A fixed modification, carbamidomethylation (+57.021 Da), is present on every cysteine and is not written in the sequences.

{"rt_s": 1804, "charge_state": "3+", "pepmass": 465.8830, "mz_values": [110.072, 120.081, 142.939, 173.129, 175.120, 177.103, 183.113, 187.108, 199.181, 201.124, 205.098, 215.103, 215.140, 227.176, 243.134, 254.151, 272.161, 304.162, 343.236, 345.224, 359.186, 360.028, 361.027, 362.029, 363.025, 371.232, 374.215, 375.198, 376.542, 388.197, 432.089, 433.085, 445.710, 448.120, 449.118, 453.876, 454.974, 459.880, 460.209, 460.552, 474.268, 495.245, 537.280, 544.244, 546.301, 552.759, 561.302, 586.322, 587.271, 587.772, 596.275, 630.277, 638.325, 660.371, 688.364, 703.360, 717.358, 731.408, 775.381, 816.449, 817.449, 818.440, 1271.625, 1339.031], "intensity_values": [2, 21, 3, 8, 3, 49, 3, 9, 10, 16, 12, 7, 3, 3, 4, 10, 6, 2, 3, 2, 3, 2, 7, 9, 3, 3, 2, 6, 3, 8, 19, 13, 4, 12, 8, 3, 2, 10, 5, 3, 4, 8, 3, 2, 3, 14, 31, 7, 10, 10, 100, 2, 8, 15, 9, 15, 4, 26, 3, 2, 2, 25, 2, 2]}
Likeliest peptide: GFSDVDHTYAQR
Est. probability: 99%
Elemental formula: C60H86N18O21
Observed mass: 1394.627 Da
What each peak is:
596.28: y(10)^2
177.10: a(2)
120.08: imm(F)
552.76: y(9)^2
205.10: b(2)
587.77: y(10)-H2O^2+i
587.27: y(10)-H2O^2
459.88: precursor-H2O^3
187.11: int. DV-CO
495.25: y(8)^2
638.33: y(5)
388.20: y(6)^2
215.10: int. DV
460.21: precursor-NH3^3
445.71: y(7)^2
537.28: y(4)
175.12: y(1)
775.38: y(6)
374.22: y(3)
110.07: imm(H)
544.24: y(9)-NH3^2

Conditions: Species: Homo sapiens. Which fragmentation method? HCD.